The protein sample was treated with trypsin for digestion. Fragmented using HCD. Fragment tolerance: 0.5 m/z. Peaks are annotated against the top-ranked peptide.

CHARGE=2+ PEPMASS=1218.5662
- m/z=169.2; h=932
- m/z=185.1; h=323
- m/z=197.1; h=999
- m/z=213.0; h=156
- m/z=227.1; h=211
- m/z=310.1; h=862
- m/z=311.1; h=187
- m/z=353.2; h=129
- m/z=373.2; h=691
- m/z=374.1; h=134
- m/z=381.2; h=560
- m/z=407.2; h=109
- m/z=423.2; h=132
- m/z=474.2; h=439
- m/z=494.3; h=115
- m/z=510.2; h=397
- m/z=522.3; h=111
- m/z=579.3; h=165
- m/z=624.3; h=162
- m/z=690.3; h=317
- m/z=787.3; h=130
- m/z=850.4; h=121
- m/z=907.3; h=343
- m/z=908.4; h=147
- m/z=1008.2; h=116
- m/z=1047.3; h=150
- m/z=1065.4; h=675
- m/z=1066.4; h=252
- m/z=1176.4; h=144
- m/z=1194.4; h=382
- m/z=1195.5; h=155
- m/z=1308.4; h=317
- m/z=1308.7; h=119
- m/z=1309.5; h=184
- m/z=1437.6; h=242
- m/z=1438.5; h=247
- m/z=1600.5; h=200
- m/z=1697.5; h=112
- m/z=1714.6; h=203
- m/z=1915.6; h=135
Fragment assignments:
373.2  y3 +PEK
474.2  y4 +T
690.3  y6 +TD
850.4  y7 +C(cam)
907.3  y8 +G
1008.2  y9 +T
1065.4  y10 +G
1194.4  y11 +E
1308.4  y12 +N
1437.6  y13 +E
1600.5  y14 +Y
1714.6  y15 +N
213.0  b2 +LV
310.1  b3 +P
522.3  b5 +VL
1047.3  y10-H2O
1176.4  y11-H2O
1697.5  y15-NH3
185.1  a2
381.2  a4
494.3  a5
374.1  y3 isotope
908.4  y8 isotope
1066.4  y10 isotope
1195.5  y11 isotope
1438.5  y13 isotope
Matches:
#1 LVPVLAENYENEGTGC(cam)TDTPEK: 0.99
Modified residues: carbamidomethylation on C16; Molecular formula: C103H162N26O40S; Mass error: +0.7 ppm; Share of listed intensity explained: 65%; Precursor neutral mass: 2435.118 Da; Cleavage: one end was not made by the enzyme